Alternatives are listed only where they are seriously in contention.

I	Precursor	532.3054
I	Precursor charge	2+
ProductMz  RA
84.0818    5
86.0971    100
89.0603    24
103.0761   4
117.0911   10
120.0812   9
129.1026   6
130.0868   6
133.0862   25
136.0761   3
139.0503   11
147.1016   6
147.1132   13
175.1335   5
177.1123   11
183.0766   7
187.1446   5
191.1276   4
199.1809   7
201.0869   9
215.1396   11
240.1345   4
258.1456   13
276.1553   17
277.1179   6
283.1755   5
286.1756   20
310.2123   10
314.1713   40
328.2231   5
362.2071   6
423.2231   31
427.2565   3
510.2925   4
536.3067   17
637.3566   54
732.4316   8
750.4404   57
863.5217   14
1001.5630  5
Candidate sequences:
  (fo)-TALLTLFEK (fairly confident, 90%)
Formula: C50H82N10O15
Share of listed intensity explained: 79%
Bond coverage: 7 of 8
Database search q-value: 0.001
Organism: Sordaria macrospora
Measured neutral mass: 1062.596 Da
Stretches of unproven order: T1-A2
Assigned peaks: 86.0971 -> imm L/I; 750.4404 -> y6; 637.3566 -> y5; 314.1713 -> b3; 423.2231 -> y3; 286.1756 -> a3; 276.1553 -> y2; 536.3067 -> y4; 863.5217 -> y7; 147.1132 -> y1; 258.1456 -> y2-H2O; 215.1396 -> internal-LT; 310.2123 -> internal-LLT-H2O; 201.0869 -> b2; 120.0812 -> imm F; 732.4316 -> y6-H2O; 183.0766 -> b2-H2O; 277.1179 -> internal-FE; 362.2071 -> internal-TLF; 129.1026 -> y1-H2O; 130.0868 -> y1-NH3; 328.2231 -> internal-LLT; 187.1446 -> internal-LT-CO; 84.0818 -> imm K-NH3; 510.2925 -> b5-H2O; 427.2565 -> b4

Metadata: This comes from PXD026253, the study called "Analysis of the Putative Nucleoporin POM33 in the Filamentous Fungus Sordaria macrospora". Biological source: Sordaria macrospora. The sample: material: mycelium; medium: biomalt maize medium (BMM), liquid; time: 3 days growth; extract: anti-TagRFP-T pulldown, in-gel tryptic digest. Proteins were cut into peptides with trypsin. Spectra from Q Exactive HF. Fragment m/z values are singly charged equivalents where a charge could be assigned, and as recorded otherwise.